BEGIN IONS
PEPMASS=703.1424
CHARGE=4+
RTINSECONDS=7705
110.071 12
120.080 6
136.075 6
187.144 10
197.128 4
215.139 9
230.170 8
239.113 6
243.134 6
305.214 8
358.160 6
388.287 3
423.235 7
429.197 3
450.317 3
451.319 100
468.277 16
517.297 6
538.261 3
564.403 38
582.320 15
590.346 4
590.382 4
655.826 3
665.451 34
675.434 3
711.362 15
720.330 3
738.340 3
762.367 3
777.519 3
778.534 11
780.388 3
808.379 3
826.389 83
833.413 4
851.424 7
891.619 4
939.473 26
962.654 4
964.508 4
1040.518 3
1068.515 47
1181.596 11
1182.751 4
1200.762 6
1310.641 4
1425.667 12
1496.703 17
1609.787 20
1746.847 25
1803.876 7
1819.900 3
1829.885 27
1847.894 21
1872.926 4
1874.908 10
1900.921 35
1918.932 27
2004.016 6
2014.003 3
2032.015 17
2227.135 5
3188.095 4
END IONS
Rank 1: [TMTpro]-YNEDLELEDAIHTAILTLK[TMTpro] - very strong, 99%
PTMs: a TMTpro tag on the N-terminus and a TMTpro tag on K19
Calculated mass: 2808.5406 Da
Matched intensity: 87%
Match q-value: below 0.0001
Protein match: Proteasome subunit alpha type-2 (Psma2, P49722)
Residues: 178-196
Assigned peaks:
110.071 imm H
136.075 imm Y
187.144 internal-LT-CO
197.128 internal-LT-H2O
215.139 internal-LT
239.113 internal-HT
243.134 internal-LE
305.214 tag ion
358.160 internal-EDL
423.235 internal-AIHT
429.197 internal-LEDA
451.319 y(1)
468.277 b(1)
564.403 y(2)
582.320 b(2)
665.451 y(3)
711.362 b(3)
778.534 y(4)
808.379 b(4)-H2O
826.389 b(4)
891.619 y(5)
939.473 b(5)
962.654 y(6)
1040.518 a(6)
1068.515 b(6)
1181.596 b(7)
1182.751 y(8)-H2O
1200.762 y(8)
1310.641 b(8)
1425.667 b(9)
1496.703 b(10)
1609.787 b(11)
1746.847 b(12)
1819.900 a(13)
1829.885 b(13)-H2O
1847.894 b(13)
1900.921 b(14)-H2O
1918.932 b(14)
2004.016 a(15)
2014.003 b(15)-H2O
2032.015 b(15)

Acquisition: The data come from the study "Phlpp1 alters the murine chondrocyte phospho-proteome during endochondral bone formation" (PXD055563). Source species: Mus musculus. Proteins were subjected to digestion with trypsin. Instrument for these spectra: Orbitrap Fusion Lumos.